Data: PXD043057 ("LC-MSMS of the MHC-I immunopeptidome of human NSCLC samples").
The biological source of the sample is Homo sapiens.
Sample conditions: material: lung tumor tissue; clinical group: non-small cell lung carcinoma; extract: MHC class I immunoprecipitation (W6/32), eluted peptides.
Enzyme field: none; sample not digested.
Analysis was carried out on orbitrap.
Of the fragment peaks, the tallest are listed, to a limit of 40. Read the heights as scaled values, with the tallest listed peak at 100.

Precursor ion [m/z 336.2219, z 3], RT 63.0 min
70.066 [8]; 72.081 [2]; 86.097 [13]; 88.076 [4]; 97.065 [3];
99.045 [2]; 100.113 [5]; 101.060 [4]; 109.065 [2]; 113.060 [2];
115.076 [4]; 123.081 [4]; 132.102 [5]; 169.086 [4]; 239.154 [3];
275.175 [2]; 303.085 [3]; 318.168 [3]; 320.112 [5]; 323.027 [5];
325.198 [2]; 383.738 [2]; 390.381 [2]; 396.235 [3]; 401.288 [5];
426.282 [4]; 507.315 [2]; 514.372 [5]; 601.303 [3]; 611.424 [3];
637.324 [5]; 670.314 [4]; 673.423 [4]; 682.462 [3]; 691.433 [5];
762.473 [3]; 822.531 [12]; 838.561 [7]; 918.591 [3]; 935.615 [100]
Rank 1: PRAPARLLL (low); or AAPRPRLLL (low)
More than one sequence is compatible with the scan.
Annotation under the best match:
ion	m/z
Imm-P	70.07
Imm-L/I	86.10
y1	132.10
b3	325.20
y4	514.37
y6	682.46
b7	762.47